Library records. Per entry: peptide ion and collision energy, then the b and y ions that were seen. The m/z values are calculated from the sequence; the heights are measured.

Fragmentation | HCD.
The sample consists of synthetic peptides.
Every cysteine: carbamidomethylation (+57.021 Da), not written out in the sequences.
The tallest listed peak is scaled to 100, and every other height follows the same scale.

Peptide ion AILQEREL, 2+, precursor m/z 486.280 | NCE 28
```
(132.102,7) = y1,
(185.128,30) = b2,
(298.213,3) = b3,
(337.677,3) = y5 2+,
(394.219,21) = y6 2+,
(417.246,5) = y3,
(420.732,2) = b7 2+,
(546.288,27) = y4,
(674.347,51) = y5,
(787.431,100) = y6,
(840.457,5) = b7,
(900.515,1) = y7
```

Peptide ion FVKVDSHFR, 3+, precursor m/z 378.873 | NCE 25
```
(230.127,5) = y3 2+,
(247.144,7) = b2,
(273.643,42) = y4 2+,
(322.187,17) = y2,
(380.690,12) = y6 2+,
(444.738,100) = y7 2+,
(494.272,32) = y8 2+,
(546.278,15) = y4,
(589.334,10) = b5,
(661.305,34) = y5,
(760.374,37) = y6
```

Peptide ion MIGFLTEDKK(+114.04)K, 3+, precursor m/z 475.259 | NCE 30
```
(147.113,21) = y1,
(245.132,9) = b2,
(389.251,11) = y2,
(431.735,16) = y6 2+,
(488.277,25) = y7 2+,
(517.346,10) = y3,
(561.811,14) = y8 2+,
(562.306,12) = b5,
(590.322,100) = y9 2+,
(632.373,8) = y4,
(646.864,27) = y10 2+,
(761.415,16) = y5,
(862.463,39) = y6,
(975.547,14) = y7
```

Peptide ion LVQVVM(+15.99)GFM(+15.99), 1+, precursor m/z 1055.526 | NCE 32
```
(166.053,26) = y1,
(213.160,17) = b2,
(313.122,20) = y2,
(341.218,100) = b3,
(370.143,15) = y3,
(440.287,53) = b4,
(517.179,35) = y4,
(539.355,14) = b5,
(616.247,17) = y5,
(686.391,4) = b6,
(743.412,3) = b7,
(890.480,2) = b8
```

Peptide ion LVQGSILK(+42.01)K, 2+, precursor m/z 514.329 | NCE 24
```
(147.113,9) = y1,
(213.160,52) = b2,
(317.218,11) = y2,
(341.218,18) = b3,
(398.240,2) = b4,
(408.253,67) = y7 2+,
(430.302,14) = y3,
(457.787,14) = y8 2+,
(543.386,6) = y4,
(598.356,1) = b6,
(630.419,9) = y5,
(687.440,68) = y6,
(711.440,1) = b7,
(815.499,100) = y7,
(881.545,4) = b8,
(914.567,7) = y8
```

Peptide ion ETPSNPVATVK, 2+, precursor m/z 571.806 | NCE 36
```
(147.113,24) = y1,
(231.098,21) = b2,
(246.181,12) = y2,
(307.697,5) = y6 2+,
(347.229,21) = y3,
(364.719,1) = y7 2+,
(418.266,29) = y4,
(456.761,37) = y9 2+,
(507.285,3) = y10 2+,
(517.334,7) = y5,
(614.387,100) = y6,
(728.430,33) = y7,
(815.462,58) = y8,
(912.515,45) = y9
```

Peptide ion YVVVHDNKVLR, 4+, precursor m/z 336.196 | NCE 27
```
(175.119,19) = y1,
(258.187,3) = y4 2+,
(263.139,6) = b2,
(288.203,32) = y2,
(294.503,5) = y7 3+,
(315.208,21) = y5 2+,
(327.526,5) = y8 3+,
(360.549,3) = y9 3+,
(362.207,4) = b3,
(372.722,6) = y6 2+,
(387.271,22) = y3,
(393.572,4) = y10 3+,
(441.251,100) = y7 2+,
(490.785,62) = y8 2+,
(515.366,6) = y4,
(540.320,33) = y9 2+,
(629.409,11) = y5,
(744.436,34) = y6,
(881.495,6) = y7
```

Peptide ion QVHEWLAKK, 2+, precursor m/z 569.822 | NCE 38
```
(147.113,100) = y1,
(275.208,41) = y2,
(346.245,29) = y3,
(365.193,15) = b3,
(456.259,29) = y7 2+,
(459.329,18) = y4,
(494.236,18) = b4,
(645.408,32) = y5,
(680.315,13) = b5,
(774.451,30) = y6,
(793.399,13) = b6,
(911.510,42) = y7
```

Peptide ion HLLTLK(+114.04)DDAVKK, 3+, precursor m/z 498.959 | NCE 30
```
(147.113,44) = y1,
(251.150,72) = b2,
(275.208,37) = y2,
(280.674,3) = y5 2+,
(364.234,20) = b3,
(374.276,10) = y3,
(410.756,10) = b6 2+,
(445.313,26) = y4,
(459.256,28) = y7 2+,
(465.282,37) = b4,
(468.269,13) = b7 2+,
(515.798,15) = y8 2+,
(525.783,5) = b8 2+,
(560.340,58) = y5,
(566.322,23) = y9 2+,
(578.366,34) = b5,
(622.864,49) = y10 2+,
(675.367,100) = y6,
(679.406,19) = y11 2+,
(820.504,5) = b6,
(917.505,19) = y7,
(1030.589,5) = y8,
(1121.595,4) = b9,
(1131.637,4) = y9,
(1220.663,7) = b10
```

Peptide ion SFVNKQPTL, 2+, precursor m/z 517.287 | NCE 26
```
(132.102,9) = y1,
(233.150,9) = y2,
(235.108,100) = b2,
(330.202,39) = y3,
(334.176,17) = b3,
(352.690,2) = b6 2+,
(400.237,19) = y7 2+,
(401.216,3) = b7 2+,
(448.219,4) = b4,
(451.740,12) = b8 2+,
(458.261,10) = y4,
(473.771,3) = y8 2+,
(576.314,7) = b5,
(586.356,17) = y5,
(700.399,54) = y6,
(704.373,32) = b6,
(799.467,55) = y7,
(801.425,2) = b7,
(902.473,5) = b8
```

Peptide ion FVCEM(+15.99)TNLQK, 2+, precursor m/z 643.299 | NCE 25
```
(147.113,13) = y1,
(247.144,38) = b2,
(275.171,9) = y2,
(388.255,6) = y3,
(407.175,15) = b3,
(502.298,7) = y4,
(520.231,100) = y8 2+,
(536.217,3) = b4,
(569.765,15) = y9 2+,
(603.346,11) = y5,
(683.253,3) = b5,
(750.381,13) = y6,
(784.300,2) = b6,
(879.424,23) = y7,
(898.343,1) = b7,
(1011.427,3) = b8,
(1039.455,75) = y8,
(1138.523,3) = y9,
(1139.486,2) = b9
```

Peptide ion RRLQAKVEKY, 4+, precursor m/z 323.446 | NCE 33
```
(157.108,12) = b2 2+,
(182.081,15) = y1,
(213.650,7) = b3 2+,
(277.680,42) = b4 2+,
(284.856,6) = b7 3+,
(310.176,23) = y2,
(313.198,27) = b5 2+,
(327.870,2) = b8 3+,
(370.568,3) = b9 3+,
(377.246,100) = b6 2+,
(426.294,17) = b3,
(426.780,8) = b7 2+,
(439.219,10) = y3,
(491.301,18) = b8 2+,
(554.352,7) = b4,
(625.389,10) = b5,
(753.484,3) = b6
```

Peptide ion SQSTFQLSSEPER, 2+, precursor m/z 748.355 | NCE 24
```
(175.119,6) = y1,
(216.098,81) = b2,
(303.130,17) = b3,
(304.162,1) = y2,
(401.214,68) = y3,
(404.178,7) = b4,
(530.257,19) = y4,
(546.770,2) = y9 2+,
(551.246,10) = b5,
(617.289,34) = y5,
(640.810,8) = y11 2+,
(679.305,11) = b6,
(704.321,100) = y6,
(704.839,2) = y12 2+,
(792.389,18) = b7,
(817.405,63) = y7,
(879.421,6) = b8,
(945.464,59) = y8,
(966.453,2) = b9,
(1092.532,40) = y9,
(1095.495,7) = b10,
(1193.580,22) = y10,
(1280.612,57) = y11
```

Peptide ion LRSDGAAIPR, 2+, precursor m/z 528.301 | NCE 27
```
(175.119,24) = y1,
(270.192,25) = b2,
(272.172,33) = y2,
(456.293,9) = y4,
(472.251,92) = b4,
(584.352,100) = y6,
(671.347,19) = b7,
(699.378,13) = y7,
(784.431,88) = b8,
(786.410,72) = y8,
(881.484,19) = b9
```